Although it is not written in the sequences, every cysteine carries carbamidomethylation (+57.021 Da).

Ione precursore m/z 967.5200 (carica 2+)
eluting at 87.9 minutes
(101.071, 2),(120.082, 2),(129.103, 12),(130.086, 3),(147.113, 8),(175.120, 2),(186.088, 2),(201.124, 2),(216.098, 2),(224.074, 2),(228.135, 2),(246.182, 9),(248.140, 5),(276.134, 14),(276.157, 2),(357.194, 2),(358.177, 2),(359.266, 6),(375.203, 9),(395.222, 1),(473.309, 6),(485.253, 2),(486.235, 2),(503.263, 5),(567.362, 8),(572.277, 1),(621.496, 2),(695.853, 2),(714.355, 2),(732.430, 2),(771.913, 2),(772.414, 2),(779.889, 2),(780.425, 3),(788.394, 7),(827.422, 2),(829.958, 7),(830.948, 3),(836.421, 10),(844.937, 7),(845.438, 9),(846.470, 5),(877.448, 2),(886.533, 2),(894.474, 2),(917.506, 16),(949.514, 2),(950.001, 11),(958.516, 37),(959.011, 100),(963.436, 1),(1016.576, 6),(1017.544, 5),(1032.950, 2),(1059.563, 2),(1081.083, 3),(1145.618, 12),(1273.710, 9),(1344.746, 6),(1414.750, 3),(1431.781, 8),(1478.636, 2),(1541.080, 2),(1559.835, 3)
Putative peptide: QFVQSAKEVANSTANLVK (confidence 99%)
Elemental formula: C84H140N24O28 | Theoretical neutral mass: 1933.0269 Da | Precursor error: -0.7 ppm | Matched intensity: 86% | Source protein: Talin-1 (TLN1, Q9Y490) | Position in protein: 1524-1541 | Protein's organism: Homo sapiens | Observed mass: 1933.025 Da
Peak annotations: 147.11: y_1; 246.18: y_2; 359.27: y_3; 473.31: y_4; 732.43: y_7; 846.47: y_8; 917.51: y_9; 1016.58: y_10; 1145.62: y_11; 1273.71: y_12; 1344.75: y_13; 1431.78: y_14; 1559.84: y_15; 780.43: y_15²⁺; 829.96: y_16²⁺; 276.13: b_2; 375.20: b_3; 503.26: b_4; 1017.54: b_9; 695.85: b_13²⁺; 788.39: b_15²⁺; 844.94: b_16²⁺; 894.47: b_17²⁺; 129.10: y_1-H2O; 130.09: y_1-NH3; 1414.75: y_14-NH3; 771.91: y_15-NH3²⁺; 357.19: b_3-H2O; 358.18: b_3-NH3; 485.25: b_4-H2O; 486.24: b_4-NH3; 836.42: b_16-NH3²⁺; 101.07: a_1; 248.14: a_2; 958.52: precursor-H2O²⁺; 959.01: precursor-NH3²⁺; 186.09: int AN; 216.10: int QS; 228.14: int VQ; 120.08: Imm-F; 772.41: y_15-NH3²⁺ isotope; 845.44: b_16²⁺ isotope

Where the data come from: Organism of origin: Homo sapiens. Experimental condition: strain: K562; material: cytoplasmic fraction; extract: total protein; method: nanoLC-MS/MS Q Exactive Plus, data-dependent. Enzymatic digestion was performed using trypsin. Frag. method: HCD.